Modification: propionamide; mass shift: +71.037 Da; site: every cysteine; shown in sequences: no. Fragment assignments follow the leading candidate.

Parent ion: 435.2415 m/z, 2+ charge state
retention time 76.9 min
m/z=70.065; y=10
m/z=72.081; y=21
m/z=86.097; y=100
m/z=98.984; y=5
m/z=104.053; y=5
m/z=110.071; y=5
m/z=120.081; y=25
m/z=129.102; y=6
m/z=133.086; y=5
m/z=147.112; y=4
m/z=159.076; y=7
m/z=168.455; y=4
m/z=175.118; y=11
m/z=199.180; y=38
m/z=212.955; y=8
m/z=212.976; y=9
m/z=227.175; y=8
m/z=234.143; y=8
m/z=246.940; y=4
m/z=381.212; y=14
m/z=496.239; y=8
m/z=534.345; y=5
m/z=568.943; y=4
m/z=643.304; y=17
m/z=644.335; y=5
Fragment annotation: 147.112 -> y1, 234.143 -> y2, 381.212 -> y3, 496.239 -> y4, 643.304 -> y5, 227.175 -> b2, 129.102 -> y1-H2O, 199.180 -> a2, 86.097 -> imm L/I, 120.081 -> imm F
Likeliest peptide: LLFDFSK - 98%
Formula: C43H64N8O11; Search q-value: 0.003; Protein: Anion exchange protein (SLC4A5, A0AAA9S1G1); Neutral mass: 868.468 Da; Order taken from the database: none

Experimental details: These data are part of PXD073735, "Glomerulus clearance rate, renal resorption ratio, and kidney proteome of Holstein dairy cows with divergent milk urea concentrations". The sample analysed here came from Bos taurus. Recorded for this sample: strain: German Holstein; material: kidney cortex and medulla; medium: total mixed ration, 15% crude protein. Proteolysis was carried out with trypsin. Acquired on Q Exactive HF.